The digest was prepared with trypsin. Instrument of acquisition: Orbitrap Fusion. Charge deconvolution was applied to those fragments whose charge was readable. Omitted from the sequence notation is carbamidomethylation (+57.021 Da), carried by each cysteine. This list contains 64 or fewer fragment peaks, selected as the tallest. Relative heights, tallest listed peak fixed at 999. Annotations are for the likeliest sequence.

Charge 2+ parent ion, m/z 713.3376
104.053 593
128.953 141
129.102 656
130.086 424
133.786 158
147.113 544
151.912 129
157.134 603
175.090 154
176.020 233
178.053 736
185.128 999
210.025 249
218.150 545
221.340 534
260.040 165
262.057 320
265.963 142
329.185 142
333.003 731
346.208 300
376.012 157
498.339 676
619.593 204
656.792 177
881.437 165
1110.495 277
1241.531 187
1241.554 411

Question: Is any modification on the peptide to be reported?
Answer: No.

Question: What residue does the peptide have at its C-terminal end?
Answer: That is lysine (K).

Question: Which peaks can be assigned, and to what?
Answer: Imm-M = 104.053 | y1-H2O = 129.102 | y1-NH3 = 130.086 | y1 = 147.113 | a2 = 157.134 | b2 = 185.128 | y2 = 218.150 | y3-NH3 = 329.185 | y3 = 346.208 | y11^2 = 656.792 | y7 = 881.437 | y9 = 1110.495 | y10 = 1241.554

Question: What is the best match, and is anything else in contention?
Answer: IAMNDKEYDQAK
Confidence: 99%

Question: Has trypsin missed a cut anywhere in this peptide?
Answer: 1, on the C-terminal side of K6.

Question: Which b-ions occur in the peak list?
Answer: b2.